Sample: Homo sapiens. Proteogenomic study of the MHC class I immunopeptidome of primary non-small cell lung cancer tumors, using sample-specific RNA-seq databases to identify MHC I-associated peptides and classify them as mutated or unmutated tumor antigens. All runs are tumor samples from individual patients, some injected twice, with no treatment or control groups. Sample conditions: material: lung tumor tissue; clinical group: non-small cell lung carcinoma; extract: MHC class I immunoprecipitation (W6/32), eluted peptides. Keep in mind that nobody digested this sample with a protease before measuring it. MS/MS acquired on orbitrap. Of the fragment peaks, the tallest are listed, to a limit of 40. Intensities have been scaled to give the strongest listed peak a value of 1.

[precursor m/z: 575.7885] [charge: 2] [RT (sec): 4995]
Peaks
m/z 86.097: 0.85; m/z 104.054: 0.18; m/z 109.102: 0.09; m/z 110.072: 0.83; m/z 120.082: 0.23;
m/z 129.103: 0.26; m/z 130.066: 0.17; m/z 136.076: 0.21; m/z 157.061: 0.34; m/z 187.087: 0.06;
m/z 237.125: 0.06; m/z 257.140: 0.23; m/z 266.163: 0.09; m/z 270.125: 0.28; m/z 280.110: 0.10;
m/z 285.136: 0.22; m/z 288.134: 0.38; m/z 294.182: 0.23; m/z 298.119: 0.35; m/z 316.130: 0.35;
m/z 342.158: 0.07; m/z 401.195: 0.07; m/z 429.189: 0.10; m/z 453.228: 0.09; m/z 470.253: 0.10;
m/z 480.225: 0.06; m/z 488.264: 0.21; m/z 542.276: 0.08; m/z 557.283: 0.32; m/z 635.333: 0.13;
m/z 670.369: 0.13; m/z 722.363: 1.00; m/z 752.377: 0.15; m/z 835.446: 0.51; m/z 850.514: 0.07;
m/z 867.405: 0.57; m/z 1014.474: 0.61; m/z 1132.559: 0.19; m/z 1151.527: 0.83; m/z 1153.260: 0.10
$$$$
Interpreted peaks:
y2	294.182
y4	488.264
y5	635.333
y6	722.363
y7	835.446
b2	316.130
y4-H2O	470.253
b2-H2O	298.119
a2	288.134
int HK	266.163
int FGH	342.158
int SFGH	429.189
immonium L/I	86.097
immonium H	110.072
immonium F	120.082
Candidates, best first: {"EWISFGHKF": "50%", "EWLSFGHKF": "50%"}
Mass alone cannot separate the I and L versions.